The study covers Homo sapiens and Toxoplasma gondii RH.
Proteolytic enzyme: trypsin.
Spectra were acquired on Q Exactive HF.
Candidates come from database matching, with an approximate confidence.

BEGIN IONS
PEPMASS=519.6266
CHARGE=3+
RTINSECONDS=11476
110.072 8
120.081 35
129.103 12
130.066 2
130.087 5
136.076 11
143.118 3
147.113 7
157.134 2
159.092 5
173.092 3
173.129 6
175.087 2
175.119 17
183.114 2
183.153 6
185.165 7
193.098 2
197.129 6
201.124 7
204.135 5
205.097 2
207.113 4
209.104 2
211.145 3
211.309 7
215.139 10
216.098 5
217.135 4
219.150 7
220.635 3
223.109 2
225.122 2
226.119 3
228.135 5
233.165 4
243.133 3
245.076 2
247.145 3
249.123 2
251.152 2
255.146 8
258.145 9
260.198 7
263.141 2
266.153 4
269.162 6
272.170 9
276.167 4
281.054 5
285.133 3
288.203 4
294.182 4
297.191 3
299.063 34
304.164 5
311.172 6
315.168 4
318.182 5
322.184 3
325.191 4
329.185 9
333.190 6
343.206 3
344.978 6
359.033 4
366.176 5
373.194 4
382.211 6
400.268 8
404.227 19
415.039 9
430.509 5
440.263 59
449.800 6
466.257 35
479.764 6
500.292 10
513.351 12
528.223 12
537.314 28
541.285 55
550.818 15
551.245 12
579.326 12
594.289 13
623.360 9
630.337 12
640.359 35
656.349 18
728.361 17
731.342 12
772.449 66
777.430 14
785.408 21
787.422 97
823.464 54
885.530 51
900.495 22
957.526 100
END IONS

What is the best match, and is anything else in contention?
GGLTASLGLFVHAGTR 99%

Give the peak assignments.
imm(H): 110.072
imm(F): 120.081
y(1): 175.119
b(3): 228.135
internal-SLG: 258.145
y(2): 276.167
b(4)-H2O: 311.172
internal-GLF: 318.182
b(4): 329.185
y(3): 333.190
b(5)-H2O: 382.211
y(4): 404.227
y(5): 541.285
y(11)++: 579.326
y(6): 640.359
y(7): 787.422
y(9): 957.526
Probable second peptide in the scan: ELLVSQIMQIKPR [z=3] - b(2) 243.133, y(2) 272.170, y(3) 400.268, y(4) 513.351, y(6) 772.449, y(7) 885.530